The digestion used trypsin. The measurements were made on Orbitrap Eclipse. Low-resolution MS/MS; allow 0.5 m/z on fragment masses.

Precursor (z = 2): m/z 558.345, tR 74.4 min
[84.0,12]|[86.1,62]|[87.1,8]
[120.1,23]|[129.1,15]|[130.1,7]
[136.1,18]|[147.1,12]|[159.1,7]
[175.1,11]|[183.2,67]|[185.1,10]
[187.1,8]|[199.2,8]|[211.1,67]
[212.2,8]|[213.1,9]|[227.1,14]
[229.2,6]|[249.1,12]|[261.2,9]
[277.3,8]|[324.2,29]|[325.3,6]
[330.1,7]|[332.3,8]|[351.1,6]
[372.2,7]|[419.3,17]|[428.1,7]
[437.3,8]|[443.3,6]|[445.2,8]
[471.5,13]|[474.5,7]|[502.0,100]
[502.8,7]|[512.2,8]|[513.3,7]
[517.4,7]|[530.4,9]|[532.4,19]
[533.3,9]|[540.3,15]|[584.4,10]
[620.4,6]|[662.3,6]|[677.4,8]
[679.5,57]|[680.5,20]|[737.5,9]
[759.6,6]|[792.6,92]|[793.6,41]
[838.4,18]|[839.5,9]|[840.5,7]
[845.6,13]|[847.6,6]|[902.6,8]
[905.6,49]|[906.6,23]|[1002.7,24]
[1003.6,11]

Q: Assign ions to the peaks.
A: 147.1 [y1] | 332.3 [y3] | 419.3 [y4] | 532.4 [y5] | 679.5 [y6] | 792.6 [y7] | 905.6 [y8] | 1002.7 [y9] | 502.0 [y9(2+)] | 211.1 [b2] | 324.2 [b3] | 437.3 [b4] | 584.4 [b5] | 662.3 [y6-NH3] | 183.2 [a2] | 120.1 [imm(F)] | 533.3 [y5 13C] | 680.5 [y6 13C] | 793.6 [y7 13C] | 906.6 [y8 13C] | 1003.6 [y9 13C]

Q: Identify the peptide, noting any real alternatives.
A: LPILFISGQK - 0.99

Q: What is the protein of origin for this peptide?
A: Phospholipase/carboxylesterase (TGME49_254690, S8FDB7), residues 258 to 267.

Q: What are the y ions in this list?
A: y1, y3, y4, y5, y6, y7, y8 and y9.

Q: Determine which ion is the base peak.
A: It is y9(2+) at m/z 502.0: the last 9 residues (PILFISGQK), charge 2+.

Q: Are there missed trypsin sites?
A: Zero.